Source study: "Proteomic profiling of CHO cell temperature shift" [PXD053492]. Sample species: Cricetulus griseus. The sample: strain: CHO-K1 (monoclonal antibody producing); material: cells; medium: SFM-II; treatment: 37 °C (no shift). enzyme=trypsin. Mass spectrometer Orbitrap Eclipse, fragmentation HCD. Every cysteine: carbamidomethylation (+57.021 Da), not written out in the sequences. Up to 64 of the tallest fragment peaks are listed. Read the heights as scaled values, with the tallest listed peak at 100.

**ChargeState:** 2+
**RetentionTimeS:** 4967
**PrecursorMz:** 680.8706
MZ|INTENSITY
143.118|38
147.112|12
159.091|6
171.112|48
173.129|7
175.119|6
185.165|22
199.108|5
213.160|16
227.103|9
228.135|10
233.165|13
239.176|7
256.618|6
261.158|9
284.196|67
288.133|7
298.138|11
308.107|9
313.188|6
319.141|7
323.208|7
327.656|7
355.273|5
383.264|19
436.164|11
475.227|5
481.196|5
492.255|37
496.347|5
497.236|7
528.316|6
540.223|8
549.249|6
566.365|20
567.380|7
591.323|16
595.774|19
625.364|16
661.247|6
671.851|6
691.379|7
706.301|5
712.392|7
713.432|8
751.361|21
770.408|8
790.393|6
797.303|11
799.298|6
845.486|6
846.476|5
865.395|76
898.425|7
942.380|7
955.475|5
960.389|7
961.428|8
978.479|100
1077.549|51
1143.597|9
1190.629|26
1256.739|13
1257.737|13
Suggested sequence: AVLVLNCVGPYR
Probability: 99%
Other candidates: nothing close
Modified residues: only the fixed ones
Formula: C61H101N17O16S
Mass error: -4.9 ppm
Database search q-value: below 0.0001
Measured neutral mass: 1359.727 Da
Explained peaks: y(1)+ +R = 175.12, y(4)+ +GPY = 492.26, y(5)+ +V = 591.32, y(6)+ +C = 751.36, y(7)+ +N = 865.40, y(8)+ +L = 978.48, y(9)+ +V = 1077.55, y(10)+ +L = 1190.63, b(2)+ +AV = 171.11, b(3)+ +L = 284.20, b(4)+ +V = 383.26, b(5)+ +L = 496.35, y(4)-NH3+ = 475.23, a(2)+ = 143.12, int(VL-CO) = 185.17, int(VL) = 213.16, int(LN) = 228.14